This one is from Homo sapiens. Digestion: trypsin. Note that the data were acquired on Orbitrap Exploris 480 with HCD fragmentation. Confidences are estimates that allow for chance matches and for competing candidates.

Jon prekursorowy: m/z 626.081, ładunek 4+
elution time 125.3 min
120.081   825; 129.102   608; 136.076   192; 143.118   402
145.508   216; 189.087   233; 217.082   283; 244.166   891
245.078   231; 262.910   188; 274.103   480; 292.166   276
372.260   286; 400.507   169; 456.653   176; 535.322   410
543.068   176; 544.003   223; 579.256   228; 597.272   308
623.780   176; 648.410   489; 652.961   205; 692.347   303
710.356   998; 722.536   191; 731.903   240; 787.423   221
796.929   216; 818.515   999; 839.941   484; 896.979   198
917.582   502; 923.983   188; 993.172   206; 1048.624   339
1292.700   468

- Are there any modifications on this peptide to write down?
  Yes, it has oxidation on M1.

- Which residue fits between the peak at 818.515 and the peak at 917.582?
  The separation is 99.067, consistent with valine (V) at residue mass 99.068.

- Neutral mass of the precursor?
  Using (m/z − 1.00728) × 4, the mass is 2500.295 Da.

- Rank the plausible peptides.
  * M[+15.9949]KGYTLLSEGIDEMVGIIYKPK (prob. 99%)

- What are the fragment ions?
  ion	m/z
y_2	244.166
y_3	372.260
y_4	535.322
y_5	648.410
y_7	818.515
y_8	917.582
y_9	1048.624
y_11	1292.700
y_13++	731.903
y_15++	839.941
b_5	597.272
b_6	710.356
y_1-H2O	129.102
y_14-H2O++	787.423
b_5-H2O	579.256
b_6-H2O	692.347
internal SE-CO	189.087
internal SE	217.082
internal DE	245.078
internal SEG	274.103
internal YK	292.166
imm(Y)	136.076

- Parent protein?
  U5 small nuclear ribonucleoprotein 200 kDa helicase (SNRNP200, O75643), residues 84 to 105.

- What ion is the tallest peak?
  At m/z 818.515: y_7, corresponding to the last 7 residues (GIIYKPK), charge 1+.

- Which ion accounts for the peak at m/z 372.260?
  That peak, m/z 372.260, is y_3: the last 3 residues (KPK), charge 1+.

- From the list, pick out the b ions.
  b5 and b6.